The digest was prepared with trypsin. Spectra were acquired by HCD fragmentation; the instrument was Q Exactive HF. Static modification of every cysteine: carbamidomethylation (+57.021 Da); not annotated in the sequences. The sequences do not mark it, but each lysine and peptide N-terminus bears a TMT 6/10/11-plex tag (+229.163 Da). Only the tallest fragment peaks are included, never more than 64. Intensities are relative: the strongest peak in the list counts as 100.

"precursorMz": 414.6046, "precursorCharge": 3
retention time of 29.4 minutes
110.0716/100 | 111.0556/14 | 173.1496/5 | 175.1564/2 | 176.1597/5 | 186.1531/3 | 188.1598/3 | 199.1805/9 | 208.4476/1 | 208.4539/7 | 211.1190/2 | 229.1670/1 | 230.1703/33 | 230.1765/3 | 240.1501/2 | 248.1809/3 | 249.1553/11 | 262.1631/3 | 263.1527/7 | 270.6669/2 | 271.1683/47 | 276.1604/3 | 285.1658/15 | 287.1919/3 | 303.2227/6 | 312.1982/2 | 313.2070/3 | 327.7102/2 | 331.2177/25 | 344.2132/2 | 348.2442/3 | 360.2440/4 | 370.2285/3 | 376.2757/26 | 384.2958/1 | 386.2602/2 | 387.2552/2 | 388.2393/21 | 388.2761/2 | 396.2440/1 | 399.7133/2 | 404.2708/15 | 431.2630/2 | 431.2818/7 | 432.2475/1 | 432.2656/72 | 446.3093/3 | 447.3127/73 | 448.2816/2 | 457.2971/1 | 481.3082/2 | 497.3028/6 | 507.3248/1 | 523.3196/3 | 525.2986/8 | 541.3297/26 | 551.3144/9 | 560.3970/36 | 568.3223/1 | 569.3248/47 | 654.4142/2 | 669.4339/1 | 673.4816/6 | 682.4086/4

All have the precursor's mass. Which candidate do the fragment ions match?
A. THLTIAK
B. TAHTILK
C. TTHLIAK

Answer: C (TTHLIAK).

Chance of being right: 0.99
Annotated peaks: Imm-H (110.0716); y2 (447.3127); b2 (432.2656); b3 (569.3248); y3 (560.3970); intact tag (230.1703); y1 (376.2757); a3 (541.3297); b1 (331.2177); a2 (404.2708); b3^2+ (285.1658); b3-H2O (551.3144); y4 (673.4816); a1 (303.2227); b4 (682.4086); b3-H2O^2+ (276.1604); a4 (654.4142)